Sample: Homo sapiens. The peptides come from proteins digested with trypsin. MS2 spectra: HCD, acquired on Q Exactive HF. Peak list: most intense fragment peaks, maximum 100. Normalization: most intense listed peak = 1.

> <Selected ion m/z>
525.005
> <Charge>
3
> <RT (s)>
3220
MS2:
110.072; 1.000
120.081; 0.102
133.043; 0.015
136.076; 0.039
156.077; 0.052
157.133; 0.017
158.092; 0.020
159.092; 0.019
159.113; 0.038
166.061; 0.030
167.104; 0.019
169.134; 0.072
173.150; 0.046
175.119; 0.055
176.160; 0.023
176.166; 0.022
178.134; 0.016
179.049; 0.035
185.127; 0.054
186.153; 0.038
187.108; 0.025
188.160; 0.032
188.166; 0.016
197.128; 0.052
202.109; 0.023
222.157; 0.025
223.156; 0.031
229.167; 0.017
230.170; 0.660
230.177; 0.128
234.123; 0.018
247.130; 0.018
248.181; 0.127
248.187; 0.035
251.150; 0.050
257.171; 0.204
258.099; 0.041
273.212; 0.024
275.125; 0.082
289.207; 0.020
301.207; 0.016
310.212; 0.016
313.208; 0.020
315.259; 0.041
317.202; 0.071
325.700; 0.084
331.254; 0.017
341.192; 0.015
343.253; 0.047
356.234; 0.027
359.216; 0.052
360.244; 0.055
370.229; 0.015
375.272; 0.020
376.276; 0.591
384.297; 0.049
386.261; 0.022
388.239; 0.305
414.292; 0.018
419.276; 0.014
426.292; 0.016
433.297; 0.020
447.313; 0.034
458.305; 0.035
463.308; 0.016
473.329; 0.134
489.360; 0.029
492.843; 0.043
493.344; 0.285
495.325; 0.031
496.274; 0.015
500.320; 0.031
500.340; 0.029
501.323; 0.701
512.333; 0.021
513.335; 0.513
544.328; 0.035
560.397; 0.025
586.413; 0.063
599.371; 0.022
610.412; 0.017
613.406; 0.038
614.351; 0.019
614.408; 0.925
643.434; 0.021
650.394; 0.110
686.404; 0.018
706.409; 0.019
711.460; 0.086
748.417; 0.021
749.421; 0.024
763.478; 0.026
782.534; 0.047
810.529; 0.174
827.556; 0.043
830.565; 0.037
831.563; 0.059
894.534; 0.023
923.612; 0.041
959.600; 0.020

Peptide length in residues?
Residue count: 10.

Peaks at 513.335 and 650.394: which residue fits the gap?
It works out to 137.059, which fits histidine (H) (residue mass 137.059).

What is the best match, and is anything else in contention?
[TMT6plex]-SALLPVLHHK[TMT6plex], 99%

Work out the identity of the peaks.
376.276: y1, 513.335: y2, 257.171: y2 2+, 650.394: y3, 325.700: y3 2+, 763.478: y4, 959.600: y6, 317.202: b1, 388.239: b2, 501.323: b3, 614.408: b4, 711.460: b5, 810.529: b6, 923.612: b7, 599.371: b9 2+, 495.325: y2-H2O, 370.229: b2-H2O, 289.207: a1, 360.244: a2, 473.329: a3, 586.413: a4, 782.534: a6, 157.133: int(AL-CO), 169.134: int(PV-CO), 185.127: int(AL), 197.128: int(PV), 223.156: int(LH-CO), 247.130: int(HH-CO), 251.150: int(LH), 275.125: int(HH), 310.212: int(LPV), 110.072: H immonium, 230.170: cleaved tag

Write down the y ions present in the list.
y1, y2, y3, y4 and y6.

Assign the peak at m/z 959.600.
Ion: y6. m/z: 959.600. Corresponds to the last 6 residues (PVLHHK), charge 1+.

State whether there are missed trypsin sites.
No missed sites.